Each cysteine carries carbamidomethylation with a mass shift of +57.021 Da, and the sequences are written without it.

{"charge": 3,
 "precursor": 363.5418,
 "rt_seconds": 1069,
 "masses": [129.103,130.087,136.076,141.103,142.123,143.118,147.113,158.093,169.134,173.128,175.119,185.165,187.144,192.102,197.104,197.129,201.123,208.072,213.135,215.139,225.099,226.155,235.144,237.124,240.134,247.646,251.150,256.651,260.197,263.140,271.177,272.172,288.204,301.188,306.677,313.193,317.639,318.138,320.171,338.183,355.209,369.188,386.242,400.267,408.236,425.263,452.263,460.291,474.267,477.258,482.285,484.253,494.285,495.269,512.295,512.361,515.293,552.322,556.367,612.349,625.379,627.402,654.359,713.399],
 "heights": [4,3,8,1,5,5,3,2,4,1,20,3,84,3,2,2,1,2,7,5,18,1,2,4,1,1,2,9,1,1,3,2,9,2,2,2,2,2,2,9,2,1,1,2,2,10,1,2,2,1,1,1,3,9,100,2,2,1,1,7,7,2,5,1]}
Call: LVYTPDRPK
Assignment confidence: 90%
Elemental formula: C50H81N13O14
Calculated monoisotopic mass: 1087.6026 Da
Mass error: +0.9 ppm
Share of listed intensity explained: 9%
Backbone bonds with an ion: 5 of 8
Measured neutral mass: 1087.604 Da
Assignments:
m/z 129.103: y1-H2O
m/z 130.087: y1-NH3
m/z 136.076: imm Y
m/z 147.113: y1
m/z 185.165: a2
m/z 226.155: y2-H2O
m/z 306.677: y5++
m/z 400.267: y3
m/z 515.293: y4
m/z 612.349: y5
m/z 713.399: y6

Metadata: organism=Moorella thermoacetica ATCC 39073. Conditions of this sample: strain: ATCC 39073. The protein sample was treated with trypsin for digestion. The fragmentation method was HCD, and the measurements were made on Orbitrap Fusion Lumos.